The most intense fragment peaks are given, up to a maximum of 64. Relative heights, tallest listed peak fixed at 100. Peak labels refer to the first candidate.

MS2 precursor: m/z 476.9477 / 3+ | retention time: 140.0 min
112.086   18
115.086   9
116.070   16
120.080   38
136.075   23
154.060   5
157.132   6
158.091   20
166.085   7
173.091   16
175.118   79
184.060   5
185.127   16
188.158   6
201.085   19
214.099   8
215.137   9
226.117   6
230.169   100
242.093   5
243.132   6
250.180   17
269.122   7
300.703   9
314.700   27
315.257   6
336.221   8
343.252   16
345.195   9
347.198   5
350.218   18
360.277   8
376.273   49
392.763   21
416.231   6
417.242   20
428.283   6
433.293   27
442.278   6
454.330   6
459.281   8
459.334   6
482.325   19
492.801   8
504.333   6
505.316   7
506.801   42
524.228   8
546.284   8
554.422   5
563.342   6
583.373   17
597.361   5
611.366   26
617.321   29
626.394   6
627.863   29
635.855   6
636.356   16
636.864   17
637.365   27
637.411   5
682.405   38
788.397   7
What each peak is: 175.118 [y1 +R], 417.242 [y3 +LE], 546.284 [y4 +E], 617.321 [y5 +A], 343.252 [b1 +(tmt)-L], 250.180 [b2++ +R], 314.700 [b3++ +E], 350.218 [b4++ +A], 442.278 [b6++ +IA], 506.801 [b7++ +E], 563.342 [b8++ +L], 627.863 [b9++ +E], 158.091 [y1-NH3], 482.325 [b2-NH3], 611.366 [b3-NH3], 682.405 [b4-NH3], 315.257 [a1], 112.086 [R-NH3 immonium], 230.169 [tag ion]
Proposed sequence: (tmt)-LREAIAELER (99%)
Modified residues: a TMT 6/10/11-plex tag on the N-terminus
Molecular formula: C59[13C]4H110N17[15N]O19
Calculated mass: 1427.8299 Da
Mass error: -6.0 ppm
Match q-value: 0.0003
Stretches of unproven order: none

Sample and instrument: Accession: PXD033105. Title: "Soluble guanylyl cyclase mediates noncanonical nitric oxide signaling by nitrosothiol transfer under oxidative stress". Species in the dataset: Mus musculus and Rattus norvegicus. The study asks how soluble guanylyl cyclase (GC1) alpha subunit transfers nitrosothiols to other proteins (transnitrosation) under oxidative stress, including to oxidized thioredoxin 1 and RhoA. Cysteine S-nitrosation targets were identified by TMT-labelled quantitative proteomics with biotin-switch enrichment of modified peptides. The protein sample was treated with trypsin for digestion. The instrument used was Q Exactive HF.